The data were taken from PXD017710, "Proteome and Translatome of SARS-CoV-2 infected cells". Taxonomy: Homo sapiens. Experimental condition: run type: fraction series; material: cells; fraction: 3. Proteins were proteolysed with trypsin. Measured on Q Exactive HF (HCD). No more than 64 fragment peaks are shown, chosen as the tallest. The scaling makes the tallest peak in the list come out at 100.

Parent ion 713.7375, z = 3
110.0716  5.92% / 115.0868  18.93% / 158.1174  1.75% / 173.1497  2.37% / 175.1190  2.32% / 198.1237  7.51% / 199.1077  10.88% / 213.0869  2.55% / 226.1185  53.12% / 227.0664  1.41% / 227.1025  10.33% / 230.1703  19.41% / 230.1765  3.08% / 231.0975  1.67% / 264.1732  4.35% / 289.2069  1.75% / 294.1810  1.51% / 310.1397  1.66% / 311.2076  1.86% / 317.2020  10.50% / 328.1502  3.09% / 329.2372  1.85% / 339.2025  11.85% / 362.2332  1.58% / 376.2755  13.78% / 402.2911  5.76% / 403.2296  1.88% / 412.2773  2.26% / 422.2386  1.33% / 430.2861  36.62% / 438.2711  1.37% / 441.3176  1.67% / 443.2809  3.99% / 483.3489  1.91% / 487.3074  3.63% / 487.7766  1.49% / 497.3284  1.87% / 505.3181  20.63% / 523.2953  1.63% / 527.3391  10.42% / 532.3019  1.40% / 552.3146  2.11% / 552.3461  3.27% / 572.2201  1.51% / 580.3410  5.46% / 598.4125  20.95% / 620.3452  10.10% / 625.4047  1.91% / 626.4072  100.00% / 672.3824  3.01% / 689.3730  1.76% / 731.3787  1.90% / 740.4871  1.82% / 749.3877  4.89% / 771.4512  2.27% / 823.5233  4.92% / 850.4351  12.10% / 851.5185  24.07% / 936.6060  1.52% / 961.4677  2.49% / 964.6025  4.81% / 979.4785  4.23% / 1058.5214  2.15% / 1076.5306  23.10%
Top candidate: [+229.1629]-SLPVPQLVPETEDEK[+229.1629]
P(correct): 99%
Modified residues: a TMT 6/10/11-plex tag on the N-terminus and a TMT 6/10/11-plex tag on K15; Chemical formula: C90[13C]8H161N19[15N]2O31; Theoretical neutral mass: 2138.1876 Da; Precursor mass error: +1.4 ppm; Cleavages seen: 13 of 14; Source protein: Cytosolic acyl coenzyme A thioester hydrolase (ACOT7, O00154); Position in protein: 341-355; Taxon: Homo sapiens; Observed mass: 2138.191 Da
Assignments: 376.2755 y1, 505.3181 y2, 620.3452 y3, 749.3877 y4, 850.4351 y5, 979.4785 y6, 1076.5306 y7, 317.2020 b1, 430.2861 b2, 527.3391 b3, 626.4072 b4, 851.5185 b6, 964.6025 b7, 487.3074 y2-H2O, 731.3787 y4-H2O, 961.4677 y6-H2O, 1058.5214 y7-H2O, 412.2773 b2-H2O, 289.2069 a1, 402.2911 a2, 598.4125 a4, 823.5233 a6, 936.6060 a7, 198.1237 PQ-CO internal, 199.1077 PE-CO internal, 213.0869 ET-H2O internal, 226.1185 PQ internal, 227.1025 PE internal, 231.0975 ET internal, 294.1810 PVP internal, 310.1397 PET-H2O internal, 328.1502 PET internal, 339.2025 PQL internal, 422.2386 PVPQ internal, 438.2711 VPQL internal, 572.2201 PETED internal, 230.1703 whole tag